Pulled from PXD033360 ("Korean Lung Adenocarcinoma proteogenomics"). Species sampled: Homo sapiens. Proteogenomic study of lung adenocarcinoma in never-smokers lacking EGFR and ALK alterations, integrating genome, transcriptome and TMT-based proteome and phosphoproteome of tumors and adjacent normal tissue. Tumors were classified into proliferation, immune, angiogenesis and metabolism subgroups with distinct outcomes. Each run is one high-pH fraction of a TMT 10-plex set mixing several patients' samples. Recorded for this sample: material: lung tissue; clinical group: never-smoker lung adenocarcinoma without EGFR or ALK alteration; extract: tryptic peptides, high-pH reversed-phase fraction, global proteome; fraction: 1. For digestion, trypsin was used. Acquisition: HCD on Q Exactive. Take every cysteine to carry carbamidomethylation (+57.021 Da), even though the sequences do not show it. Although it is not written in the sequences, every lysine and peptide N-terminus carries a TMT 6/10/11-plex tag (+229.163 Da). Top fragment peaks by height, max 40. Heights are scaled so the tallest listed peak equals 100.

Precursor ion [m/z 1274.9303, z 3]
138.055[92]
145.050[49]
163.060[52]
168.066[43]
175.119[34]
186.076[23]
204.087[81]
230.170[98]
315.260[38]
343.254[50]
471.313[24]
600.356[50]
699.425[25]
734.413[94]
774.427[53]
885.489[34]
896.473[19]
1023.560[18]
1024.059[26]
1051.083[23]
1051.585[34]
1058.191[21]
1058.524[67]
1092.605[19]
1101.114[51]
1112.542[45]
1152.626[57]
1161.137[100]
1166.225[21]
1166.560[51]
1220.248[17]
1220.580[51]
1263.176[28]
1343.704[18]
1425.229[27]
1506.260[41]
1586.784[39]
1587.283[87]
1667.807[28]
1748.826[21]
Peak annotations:
| m/z | ion |
|---|---|
| 1161.137 | Y1++ |
| 230.170 | whole tag |
| 138.055 | HexNAc fragment oxonium |
| 204.087 | HexNAc oxonium |
| 343.254 | b1 |
| 600.356 | b3 |
| 168.066 | HexNAc-2H2O oxonium |
| 315.260 | a1 |
| 885.489 | b6 |
| 175.119 | y1 |
| 699.425 | b4 |
| 471.313 | b2 |
| 186.076 | HexNAc-H2O oxonium |
| 1343.704 | Y3++ |
Candidate: IQEVGEITNLRVN(+1702.58)FTR with an M+2 precursor
Reliability: 90%
Competing matches: n/a
Modifications: an N-glycan of composition HexNAc2Hex8 on N13
Molecular formula: C154[13C]4H263N28[15N]O78
Calculated mass: 3819.7609 Da
Matched intensity: 41%
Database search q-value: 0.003
Taxon: Homo sapiens
Measured neutral mass: 3821.769 Da (M+2 peak)